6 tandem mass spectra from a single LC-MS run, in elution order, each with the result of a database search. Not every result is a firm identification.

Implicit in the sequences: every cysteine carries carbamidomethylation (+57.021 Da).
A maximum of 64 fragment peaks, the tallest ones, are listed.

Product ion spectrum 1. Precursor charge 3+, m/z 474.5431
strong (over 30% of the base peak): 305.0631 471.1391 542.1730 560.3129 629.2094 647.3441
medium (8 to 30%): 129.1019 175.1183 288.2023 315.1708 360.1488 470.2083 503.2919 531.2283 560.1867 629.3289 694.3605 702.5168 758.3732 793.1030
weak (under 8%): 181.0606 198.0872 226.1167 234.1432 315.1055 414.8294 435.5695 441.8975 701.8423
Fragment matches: y1 at 175.1183 | y2 at 288.2023 | y4 at 503.2919 | y5 at 560.3129 | y6 at 647.3441 | b2 at 305.0631 | b5 at 560.1867 | y6-H2O at 629.3289 | y6-H2O(2+) at 315.1708 | y7-NH3 at 758.3732 | b4-H2O at 471.1391 | b5-H2O at 542.1730 | b6-H2O at 629.2094 | b6-H2O(2+) at 315.1055 | int SQSG at 360.1488
Call: HS(ph)PSASQSGSQLR (prob. 98%)

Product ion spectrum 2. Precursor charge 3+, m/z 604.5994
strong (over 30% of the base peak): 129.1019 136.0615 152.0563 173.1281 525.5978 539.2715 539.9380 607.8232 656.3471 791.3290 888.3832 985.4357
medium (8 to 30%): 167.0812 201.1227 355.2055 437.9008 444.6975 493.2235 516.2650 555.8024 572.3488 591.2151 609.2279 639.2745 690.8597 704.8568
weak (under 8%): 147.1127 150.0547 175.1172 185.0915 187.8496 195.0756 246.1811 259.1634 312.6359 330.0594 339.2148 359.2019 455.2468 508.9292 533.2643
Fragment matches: y1 at 147.1127 | y2 at 246.1811 | y7 at 791.3290 | y8 at 888.3832 | y8(2+) at 444.6975 | y9 at 985.4357 | y9(2+) at 493.2235 | b2 at 201.1227 | b6 at 639.2745 | y1-H2O at 129.1019 | a2 at 173.1281
Call: SLEGDHSTPPSAY(ph)GSVK (prob. 85%)

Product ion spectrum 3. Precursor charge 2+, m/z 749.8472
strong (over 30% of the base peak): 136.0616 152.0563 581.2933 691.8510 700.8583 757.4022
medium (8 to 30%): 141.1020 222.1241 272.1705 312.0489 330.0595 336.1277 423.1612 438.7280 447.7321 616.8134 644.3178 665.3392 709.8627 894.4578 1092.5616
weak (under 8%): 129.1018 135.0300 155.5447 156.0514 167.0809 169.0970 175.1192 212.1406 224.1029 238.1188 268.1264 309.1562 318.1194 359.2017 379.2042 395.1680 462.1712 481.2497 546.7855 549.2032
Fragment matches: y1 at 175.1192 | y2 at 272.1705 | y3 at 359.2017 | y7 at 757.4022 | y7(2+) at 379.2042 | y8 at 894.4578 | y8(2+) at 447.7321 | y10 at 1092.5616 | y10(2+) at 546.7855 | b2 at 169.0970 | y8-H2O(2+) at 438.7280 | y11-H3PO4(2+) at 581.2933 | y12-H3PO4(2+) at 616.8134 | y13-H3PO4(2+) at 665.3392 | b3-H2O at 222.1241 | b4-H3PO4 at 309.1562 | b7-H3PO4 at 644.3178 | a2 at 141.1020 | a3 at 212.1406 | precursor-H3PO4(2+) at 700.8583
Call: APAS(ph)PTHPGLMSPR (prob. 99%)

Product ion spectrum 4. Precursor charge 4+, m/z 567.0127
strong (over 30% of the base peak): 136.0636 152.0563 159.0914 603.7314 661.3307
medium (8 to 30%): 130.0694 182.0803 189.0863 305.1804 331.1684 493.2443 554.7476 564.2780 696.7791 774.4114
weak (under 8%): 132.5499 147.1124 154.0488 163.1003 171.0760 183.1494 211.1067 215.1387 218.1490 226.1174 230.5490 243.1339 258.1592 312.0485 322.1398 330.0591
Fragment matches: y1 at 147.1124 | y2 at 218.1490 | y3 at 305.1804 | y5 at 493.2443 | y6 at 564.2780 | y7 at 661.3307 | y7(2+) at 331.1684 | y8 at 774.4114 | b11(2+) at 603.7314 | b12(2+) at 696.7791 | b11-H3PO4(2+) at 554.7476 | a2 at 189.0863 | int PAG at 226.1174 | imm W at 159.0914
Call: SESHHGGS(ph)PIHWVLPAGMSAK (prob. 60%) or S(ph)ESHHGGSPIHWVLPAGMSAK (prob. 20%) or SES(ph)HHGGSPIHWVLPAGMSAK (prob. 10%)
The peaks do not settle the modification site.

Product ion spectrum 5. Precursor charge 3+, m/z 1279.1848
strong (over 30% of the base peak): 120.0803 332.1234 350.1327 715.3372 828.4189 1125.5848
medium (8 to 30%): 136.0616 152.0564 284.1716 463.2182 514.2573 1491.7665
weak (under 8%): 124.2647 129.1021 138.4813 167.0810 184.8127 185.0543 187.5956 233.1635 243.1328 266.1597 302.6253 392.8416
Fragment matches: y2 at 284.1716 | y4 at 514.2573 | y6 at 715.3372 | y7 at 828.4189 | y10 at 1125.5848 | b3 at 350.1327 | b4 at 463.2182 | y1-H2O at 129.1021 | y2-H2O at 266.1597 | y14-H3PO4 at 1491.7665 | b2-H2O at 185.0543 | b3-H2O at 332.1234 | int IE at 243.1328 | imm F at 120.0803
Call: DSFIENS(ph)S(ph)SNCTSGSSKPNSPSIS(ph)PSILSNTEHK (prob. 15%) or DSFIENS(ph)SS(ph)NCTSGSSKPNSPSIS(ph)PSILSNTEHK (prob. 15%) or DSFIENSS(ph)S(ph)NCTSGSSKPNSPSIS(ph)PSILSNTEHK (prob. 15%)
The peaks do not settle the modification site.

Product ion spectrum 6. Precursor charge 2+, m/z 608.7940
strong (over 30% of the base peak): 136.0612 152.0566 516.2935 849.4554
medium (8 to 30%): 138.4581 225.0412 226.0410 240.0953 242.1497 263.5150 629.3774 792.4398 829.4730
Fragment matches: y4 at 516.2935 | y5 at 629.3774 | y6 at 792.4398 | y7 at 849.4554
Call: S(ph)SLGYIPLMR (prob. 45%) or SS(ph)LGYIPLMR (prob. 40%)
The peaks do not settle the modification site.

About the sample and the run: Taxon: Homo sapiens. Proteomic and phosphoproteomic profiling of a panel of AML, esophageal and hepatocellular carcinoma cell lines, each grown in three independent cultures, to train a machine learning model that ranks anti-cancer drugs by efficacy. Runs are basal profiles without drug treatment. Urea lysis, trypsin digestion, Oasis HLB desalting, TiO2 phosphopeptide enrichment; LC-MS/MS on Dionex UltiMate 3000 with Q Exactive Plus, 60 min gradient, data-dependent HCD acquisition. Conditions of this sample: material: cancer cell line. Digestion: trypsin. The spectra were recorded on Q Exactive Plus.